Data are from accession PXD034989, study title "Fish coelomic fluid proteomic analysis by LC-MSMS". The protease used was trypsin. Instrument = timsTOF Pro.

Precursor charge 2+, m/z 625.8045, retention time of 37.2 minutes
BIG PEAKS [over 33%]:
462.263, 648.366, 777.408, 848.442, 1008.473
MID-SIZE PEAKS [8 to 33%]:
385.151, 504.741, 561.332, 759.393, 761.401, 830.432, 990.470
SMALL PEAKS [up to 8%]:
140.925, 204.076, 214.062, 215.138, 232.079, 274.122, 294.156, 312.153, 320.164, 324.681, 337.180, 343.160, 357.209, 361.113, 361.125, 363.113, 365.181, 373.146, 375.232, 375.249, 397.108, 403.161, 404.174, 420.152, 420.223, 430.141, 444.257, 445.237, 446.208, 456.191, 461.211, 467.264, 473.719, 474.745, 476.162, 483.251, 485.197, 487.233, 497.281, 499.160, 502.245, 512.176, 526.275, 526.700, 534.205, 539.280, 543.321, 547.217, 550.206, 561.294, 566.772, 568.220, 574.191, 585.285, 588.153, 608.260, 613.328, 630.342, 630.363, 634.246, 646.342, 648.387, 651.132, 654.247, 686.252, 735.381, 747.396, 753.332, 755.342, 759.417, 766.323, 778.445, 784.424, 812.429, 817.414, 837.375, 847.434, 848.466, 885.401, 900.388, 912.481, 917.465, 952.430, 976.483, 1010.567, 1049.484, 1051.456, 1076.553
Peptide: EIC(+57.02)AESVSSLR
Conf.: very high
Elemental formula: C50H87N15O20S | Precursor mass error: -2.2 ppm | Intensity explained: 73% | Backbone bonds with an ion: 7 of 10 | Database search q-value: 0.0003 | Protein match: Complement C3-like (LOC113097363, A0A6P6PBH0)
What each peak is: a2+ at 215.138, int(IC(+57.02)) at 274.122, y6++ at 324.681, int(C(+57.02)AE) at 361.113, y3+ at 375.232, b3-H2O+ at 385.151, b3+ at 403.161, y4-H2O+ at 444.257, y4-NH3+ at 445.237, b4-H2O+ at 456.191, y4+ at 462.263, y9++ at 504.741, y5-H2O+ at 543.321, y5+ at 561.332, y6-H2O+ at 630.363, y6+ at 648.366, y7-H2O+ at 759.393, y7+ at 777.408, y8-H2O+ at 830.432, y8+ at 848.442, y9-H2O+ at 990.470, y9+ at 1008.473